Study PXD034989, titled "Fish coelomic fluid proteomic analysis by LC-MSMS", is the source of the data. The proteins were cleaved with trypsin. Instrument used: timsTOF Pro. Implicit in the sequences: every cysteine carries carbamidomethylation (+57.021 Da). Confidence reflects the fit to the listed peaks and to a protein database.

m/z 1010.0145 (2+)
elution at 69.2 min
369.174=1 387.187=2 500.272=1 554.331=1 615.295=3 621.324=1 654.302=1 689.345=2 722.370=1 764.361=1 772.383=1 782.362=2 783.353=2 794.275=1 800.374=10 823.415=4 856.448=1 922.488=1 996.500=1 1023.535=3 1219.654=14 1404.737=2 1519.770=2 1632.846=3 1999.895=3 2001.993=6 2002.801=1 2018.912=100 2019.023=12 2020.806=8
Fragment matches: 1219.654: y11; 2019.023: parent; 800.374: b8; 823.415: y7; 615.295: b6; 1632.846: y15; 1023.535: y9; 1519.770: y14; 782.362: b8-H2O; 1404.737: y13; 387.187: b4; 783.353: b8-NH3; 369.174: b4-H2O; 922.488: y8; 500.272: b5; 772.383: a8; 996.500: b10; 621.324: y5; 722.370: y6
Assignment: ADTVLDGQPVTVTTFEPTK (0.99)
PTMs: none; Formula: C89H143N21O32; Theoretical neutral mass: 2018.0208 Da; Error: -3.1 ppm; Backbone bonds with an ion: 9 of 18; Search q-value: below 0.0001; Neutral mass: 2018.014 Da